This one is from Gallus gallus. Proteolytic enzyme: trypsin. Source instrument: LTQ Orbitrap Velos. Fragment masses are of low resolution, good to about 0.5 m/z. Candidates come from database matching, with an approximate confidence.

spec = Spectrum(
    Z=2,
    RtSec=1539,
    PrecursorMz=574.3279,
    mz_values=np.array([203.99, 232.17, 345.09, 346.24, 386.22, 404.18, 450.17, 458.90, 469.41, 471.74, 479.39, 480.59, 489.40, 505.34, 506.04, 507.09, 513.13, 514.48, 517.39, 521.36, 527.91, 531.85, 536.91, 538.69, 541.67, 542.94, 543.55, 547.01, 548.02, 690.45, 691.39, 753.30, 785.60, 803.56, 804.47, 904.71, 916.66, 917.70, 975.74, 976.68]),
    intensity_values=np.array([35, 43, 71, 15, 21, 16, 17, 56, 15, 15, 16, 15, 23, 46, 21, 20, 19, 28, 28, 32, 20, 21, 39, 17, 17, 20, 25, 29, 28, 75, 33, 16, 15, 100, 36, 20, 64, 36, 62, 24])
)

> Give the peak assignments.
404.18: y4, 505.34: y5 +T, 690.45: y6 +K(+57.02), 803.56: y7 +I, 916.66: y8 +I, 458.90: y8^2, 232.17: b2 +C(+57.02)A, 345.09: b3 +I, 386.22: y4-H2O, 785.60: y7-H2O, 203.99: a2 or y2, 691.39: y6+i, 804.47: y7+i, 917.70: y8+i

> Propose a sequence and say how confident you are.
{"C(+57.02)AIIK(+57.02)TSLGK": "90%"}

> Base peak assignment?
The ion at m/z 803.56 is y7, corresponding to the last 7 residues (IKTSLGK), charge 1+.

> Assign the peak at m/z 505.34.
The ion observed at m/z 505.34 is y5. It represents the last 5 residues (TSLGK), charge 1+.

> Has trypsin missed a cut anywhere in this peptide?
Zero missed sites.

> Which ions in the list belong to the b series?
b2 and b3.